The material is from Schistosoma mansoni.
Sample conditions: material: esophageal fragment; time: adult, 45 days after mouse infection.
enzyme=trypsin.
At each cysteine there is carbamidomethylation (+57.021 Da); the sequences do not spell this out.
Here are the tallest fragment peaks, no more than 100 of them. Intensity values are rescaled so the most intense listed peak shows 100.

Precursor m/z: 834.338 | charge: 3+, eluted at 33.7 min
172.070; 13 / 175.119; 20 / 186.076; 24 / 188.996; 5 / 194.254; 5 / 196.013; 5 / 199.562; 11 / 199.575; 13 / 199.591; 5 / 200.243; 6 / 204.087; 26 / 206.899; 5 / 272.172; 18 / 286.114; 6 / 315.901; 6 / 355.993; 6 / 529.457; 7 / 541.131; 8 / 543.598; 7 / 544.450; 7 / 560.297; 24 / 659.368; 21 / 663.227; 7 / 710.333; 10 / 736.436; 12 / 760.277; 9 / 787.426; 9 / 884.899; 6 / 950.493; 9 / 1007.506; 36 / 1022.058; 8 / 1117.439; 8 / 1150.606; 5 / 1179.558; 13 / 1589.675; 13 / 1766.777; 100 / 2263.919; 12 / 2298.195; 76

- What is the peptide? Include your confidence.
  1) NGNCECPPDYDGDGYQVCKPR (confident)

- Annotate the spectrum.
  b2 172.070 | y1 175.119 | y2 272.172 | b3 286.114 | y4 560.297 | y5 659.368 | int(PDYDGD) 663.227 | y6 787.426 | y7 950.493 | y8 1007.506 | y10 1179.558 | y15 1766.777